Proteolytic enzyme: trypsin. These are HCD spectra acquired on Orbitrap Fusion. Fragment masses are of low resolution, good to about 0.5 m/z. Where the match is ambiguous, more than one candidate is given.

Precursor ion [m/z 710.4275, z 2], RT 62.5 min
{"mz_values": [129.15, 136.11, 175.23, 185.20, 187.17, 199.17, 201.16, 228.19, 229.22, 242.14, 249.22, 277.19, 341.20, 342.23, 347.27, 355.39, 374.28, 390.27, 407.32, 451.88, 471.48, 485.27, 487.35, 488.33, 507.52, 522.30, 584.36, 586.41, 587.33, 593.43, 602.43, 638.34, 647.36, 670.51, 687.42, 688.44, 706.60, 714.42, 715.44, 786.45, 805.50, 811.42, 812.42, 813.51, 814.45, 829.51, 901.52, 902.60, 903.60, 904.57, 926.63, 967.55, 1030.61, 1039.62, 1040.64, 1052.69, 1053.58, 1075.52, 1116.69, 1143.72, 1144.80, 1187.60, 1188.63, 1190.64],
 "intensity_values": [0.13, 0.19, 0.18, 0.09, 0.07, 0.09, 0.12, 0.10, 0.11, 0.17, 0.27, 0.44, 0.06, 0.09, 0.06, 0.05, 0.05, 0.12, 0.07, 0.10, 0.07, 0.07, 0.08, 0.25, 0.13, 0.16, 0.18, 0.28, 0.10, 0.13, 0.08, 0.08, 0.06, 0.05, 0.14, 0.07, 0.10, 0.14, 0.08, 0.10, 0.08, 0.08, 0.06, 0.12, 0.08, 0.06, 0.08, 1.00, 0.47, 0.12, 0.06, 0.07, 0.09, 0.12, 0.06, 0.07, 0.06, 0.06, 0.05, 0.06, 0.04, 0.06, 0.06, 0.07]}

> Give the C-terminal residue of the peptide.
Arginine [R].

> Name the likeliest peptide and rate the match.
YLLQPVLAPLHR
Probability correct: 99%

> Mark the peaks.
175.23 y1, 522.30 y4, 593.43 y5, 706.60 y6, 805.50 y7, 902.60 y8, 451.88 y8++, 1030.61 y9, 1143.72 y10, 277.19 b2, 390.27 b3, 714.42 b6, 407.32 y3-H2O, 249.22 a2, 967.55 a9, 715.44 b6 13C, 903.60 y8 13C, 1144.80 y10 13C

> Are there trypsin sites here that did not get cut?
No.